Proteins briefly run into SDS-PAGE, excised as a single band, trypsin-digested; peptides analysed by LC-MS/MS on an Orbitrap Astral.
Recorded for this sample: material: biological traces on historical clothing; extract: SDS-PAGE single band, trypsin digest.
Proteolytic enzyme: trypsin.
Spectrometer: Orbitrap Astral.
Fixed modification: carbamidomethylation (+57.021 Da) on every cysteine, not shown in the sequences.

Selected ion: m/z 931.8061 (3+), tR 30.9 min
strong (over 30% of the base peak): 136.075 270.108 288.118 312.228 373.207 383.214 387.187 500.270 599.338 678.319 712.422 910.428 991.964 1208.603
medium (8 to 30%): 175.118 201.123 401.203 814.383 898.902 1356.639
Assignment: ATDIVVLVVAADDGVM[+15.9949]PQTAEAIDHAR
How sure: strong, 90%
Chemical formula: C119H197N33O42S
Theoretical neutral mass: 2792.4015 Da
Neutral mass: 2792.396 Da
Order not shown by the fragments: A1-D3, V9-V15, P17-D24, H25-A26
What each peak is: 175.118 y(1), 270.108 b(3)-18, 288.118 b(3), 312.228 int. IVV, 373.207 a(4), 383.214 y(3), 401.203 b(4), 500.270 b(5), 599.338 b(6), 678.319 y(12)(2+), 712.422 b(7), 991.964 y(19)(2+), 1208.603 y(11)